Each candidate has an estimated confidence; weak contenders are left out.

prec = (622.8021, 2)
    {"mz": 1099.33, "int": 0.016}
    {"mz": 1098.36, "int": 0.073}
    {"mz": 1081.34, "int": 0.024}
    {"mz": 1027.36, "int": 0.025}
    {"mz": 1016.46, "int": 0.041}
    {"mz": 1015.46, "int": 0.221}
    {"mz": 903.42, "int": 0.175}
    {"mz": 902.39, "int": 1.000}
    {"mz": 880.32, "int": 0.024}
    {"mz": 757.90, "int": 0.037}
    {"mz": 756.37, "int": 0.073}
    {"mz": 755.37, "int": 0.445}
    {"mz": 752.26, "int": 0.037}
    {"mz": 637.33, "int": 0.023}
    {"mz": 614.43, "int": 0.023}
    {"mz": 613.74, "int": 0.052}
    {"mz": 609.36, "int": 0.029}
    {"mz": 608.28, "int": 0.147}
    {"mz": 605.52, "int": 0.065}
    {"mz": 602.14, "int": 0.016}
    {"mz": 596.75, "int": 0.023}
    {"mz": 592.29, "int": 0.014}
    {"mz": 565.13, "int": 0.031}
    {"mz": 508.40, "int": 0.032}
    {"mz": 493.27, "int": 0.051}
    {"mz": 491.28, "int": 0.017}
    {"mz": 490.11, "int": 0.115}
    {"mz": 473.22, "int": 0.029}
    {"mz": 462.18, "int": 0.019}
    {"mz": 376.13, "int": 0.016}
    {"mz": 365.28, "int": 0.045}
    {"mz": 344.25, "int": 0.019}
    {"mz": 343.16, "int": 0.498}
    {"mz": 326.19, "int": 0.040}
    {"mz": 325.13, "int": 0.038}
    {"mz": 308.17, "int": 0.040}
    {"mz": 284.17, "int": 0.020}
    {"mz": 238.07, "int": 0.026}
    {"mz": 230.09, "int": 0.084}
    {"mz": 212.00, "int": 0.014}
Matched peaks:
365.28,y3
493.27,y4
608.28,y5
755.37,y6
902.39,y7
1015.46,y8
508.40,y8^2
230.09,b2
343.16,b3
490.11,b4
637.33,b5
752.26,b6
880.32,b7
1027.36,b8
1098.36,b9
212.00,b2-H2O
325.13,b3-H2O
326.19,b3-NH3
473.22,b4-NH3
462.18,a4
613.74,precursor-H2O^2
491.28,b4 13C
756.37,y6 13C
903.42,y7 13C
1016.46,y8 13C
1099.33,b9 13C
Best hit: NDIFFDQFAK (high)
Molecular formula: C59H81N13O17 | Calculated monoisotopic mass: 1243.5873 Da | Mass error: +1.9 ppm | Matched intensity: 90% | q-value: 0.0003 | Taxon: Pisum sativum | Observed mass: 1243.590 Da | Order not fixed by the main ion series: N1-D2

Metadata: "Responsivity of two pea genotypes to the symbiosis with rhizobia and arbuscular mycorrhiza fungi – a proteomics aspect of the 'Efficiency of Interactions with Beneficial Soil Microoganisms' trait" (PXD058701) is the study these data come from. The biological material was derived from Lathyrus oleraceus. The study compares root proteome responses of a highly symbiotically responsive pea genotype (k-8274) and a low-responsive genotype (k-3358) grown in non-sterile soil. Plants were left uninoculated, given mineral nitrogen, inoculated with rhizobia, or co-inoculated with rhizobia and arbuscular mycorrhizal fungi, and roots were harvested after four weeks. This deposit holds only a subset of runs (control and rhizobia plus AMF). Sample details: strain: k-3358 (low responsive); material: root; treatment: non-inoculated control; time: 4 weeks growth; medium: non-sterile soil. Proteins were proteolysed with trypsin. Tandem mass spectra were obtained on LTQ Orbitrap by means of CID fragmentation. The fragment scans are low resolution (about ±0.5 m/z).